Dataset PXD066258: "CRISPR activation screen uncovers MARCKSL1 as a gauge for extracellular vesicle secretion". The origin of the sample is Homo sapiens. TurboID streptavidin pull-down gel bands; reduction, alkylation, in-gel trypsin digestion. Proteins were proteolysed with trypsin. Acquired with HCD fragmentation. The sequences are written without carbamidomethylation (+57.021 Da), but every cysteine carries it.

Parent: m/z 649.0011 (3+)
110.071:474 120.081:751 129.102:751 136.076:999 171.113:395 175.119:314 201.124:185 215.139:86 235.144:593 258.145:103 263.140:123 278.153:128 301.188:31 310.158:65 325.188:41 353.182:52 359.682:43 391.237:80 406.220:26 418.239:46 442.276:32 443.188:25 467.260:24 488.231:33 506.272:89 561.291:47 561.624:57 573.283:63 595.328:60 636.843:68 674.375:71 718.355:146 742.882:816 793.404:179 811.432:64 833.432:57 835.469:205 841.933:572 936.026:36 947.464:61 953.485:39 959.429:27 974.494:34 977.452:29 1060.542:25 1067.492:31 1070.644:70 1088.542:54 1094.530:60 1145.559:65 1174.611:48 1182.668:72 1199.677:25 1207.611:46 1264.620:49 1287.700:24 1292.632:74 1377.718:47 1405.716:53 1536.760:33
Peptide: YVPTPDRYSSAIGFLMK
Match confidence: high
Modified residues: none
Molecular formula: C90H137N21O25S
Calculated monoisotopic mass: 1943.9815 Da
Share of listed intensity explained: 63%
Backbone bonds with an ion: 7 of 16
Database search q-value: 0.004
Protein match: Cell surface hyaluronidase CEMIP2 (CEMIP2, Q9UHN6)
Organism: Homo sapiens
Measured neutral mass: 1943.981 Da
Fragment matches:
110.071 474 n/a
120.081 751 imm(F)
129.102 751 y1-H2O
136.076 999 imm(Y)
171.113 395 internal-IG
175.119 314 n/a
201.124 185 n/a
215.139 86 n/a
235.144 593 a2
258.145 103 n/a
263.140 123 b2
278.153 128 y2
301.188 31 n/a
310.158 65 n/a
325.188 41 n/a
353.182 52 n/a
359.682 43 n/a
391.237 80 y3
406.220 26 n/a
418.239 46 n/a
442.276 32 n/a
443.188 25 n/a
467.260 24 n/a
488.231 33 b8-NH3(2+)
506.272 89 n/a
561.291 47 n/a
561.624 57 y15(3+)
573.283 63 n/a
595.328 60 y5
636.843 68 y11(2+)
674.375 71 n/a
718.355 146 n/a
742.882 816 y13(2+)
793.404 179 y14(2+)
811.432 64 n/a
833.432 57 n/a
835.469 205 n/a
841.933 572 y15(2+)
936.026 36 n/a
947.464 61 n/a
953.485 39 n/a
959.429 27 n/a
974.494 34 n/a
977.452 29 n/a
1060.542 25 n/a
1067.492 31 n/a
1070.644 70 n/a
1088.542 54 n/a
1094.530 60 n/a
1145.559 65 n/a
1174.611 48 n/a
1182.668 72 n/a
1199.677 25 n/a
1207.611 46 n/a
1264.620 49 n/a
1287.700 24 n/a
1292.632 74 n/a
1377.718 47 n/a
1405.716 53 n/a
1536.760 33 b14-H2O